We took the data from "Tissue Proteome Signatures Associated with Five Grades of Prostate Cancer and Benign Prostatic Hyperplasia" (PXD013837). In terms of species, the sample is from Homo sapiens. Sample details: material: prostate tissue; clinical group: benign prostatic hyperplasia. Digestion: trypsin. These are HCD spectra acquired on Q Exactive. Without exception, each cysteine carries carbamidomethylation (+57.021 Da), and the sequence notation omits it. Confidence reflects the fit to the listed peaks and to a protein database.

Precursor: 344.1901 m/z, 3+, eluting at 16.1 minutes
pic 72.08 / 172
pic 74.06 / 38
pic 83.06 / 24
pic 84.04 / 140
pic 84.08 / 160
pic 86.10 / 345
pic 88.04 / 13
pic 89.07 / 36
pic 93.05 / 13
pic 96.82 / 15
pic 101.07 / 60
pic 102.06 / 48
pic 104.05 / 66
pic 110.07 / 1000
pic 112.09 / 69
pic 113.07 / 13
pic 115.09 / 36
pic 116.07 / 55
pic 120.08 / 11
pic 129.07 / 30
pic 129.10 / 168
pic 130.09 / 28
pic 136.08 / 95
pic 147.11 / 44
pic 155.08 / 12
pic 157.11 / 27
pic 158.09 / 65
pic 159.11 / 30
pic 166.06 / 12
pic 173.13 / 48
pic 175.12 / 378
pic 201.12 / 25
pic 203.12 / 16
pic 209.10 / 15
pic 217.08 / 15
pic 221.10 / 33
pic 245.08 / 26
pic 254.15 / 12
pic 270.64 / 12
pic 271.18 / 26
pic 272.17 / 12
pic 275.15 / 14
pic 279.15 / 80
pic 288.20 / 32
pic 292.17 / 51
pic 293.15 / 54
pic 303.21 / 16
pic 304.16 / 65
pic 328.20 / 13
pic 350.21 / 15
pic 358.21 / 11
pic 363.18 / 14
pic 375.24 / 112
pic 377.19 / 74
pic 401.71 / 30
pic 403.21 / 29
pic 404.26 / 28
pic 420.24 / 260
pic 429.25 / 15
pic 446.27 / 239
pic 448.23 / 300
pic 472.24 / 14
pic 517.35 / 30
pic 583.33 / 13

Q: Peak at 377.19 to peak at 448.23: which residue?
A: Spacing 71.04 -> alanine (A), residue mass 71.04.

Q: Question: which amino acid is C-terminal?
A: Arginine, R.

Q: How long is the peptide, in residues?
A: Peptide length = 9 residues.

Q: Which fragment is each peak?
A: y1+ +R = 175.12; y2+ +L = 288.20; y3+ +S = 375.24; y4+ +A = 446.27; y5+ +H = 583.33; y5++ = 292.17; b3+ +RYG = 377.19; b4+ +A = 448.23; b5++ +H = 293.15; y1-H2O+ = 157.11; y1-NH3+ = 158.09; y2-NH3+ = 271.18; y3-NH3+ = 358.21; y4-NH3+ = 429.25; b7-H2O++ = 363.18; a4+ = 420.24; int GA-CO = 101.07; int GA = 129.07; int SL-CO = 173.13; int SL = 201.12; int AH = 209.10; L/I immonium = 86.10; H immonium = 110.07; R-NH3 immonium = 112.09; Y immonium = 136.08

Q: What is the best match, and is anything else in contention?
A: RYGAHASLR
Probability correct: 99%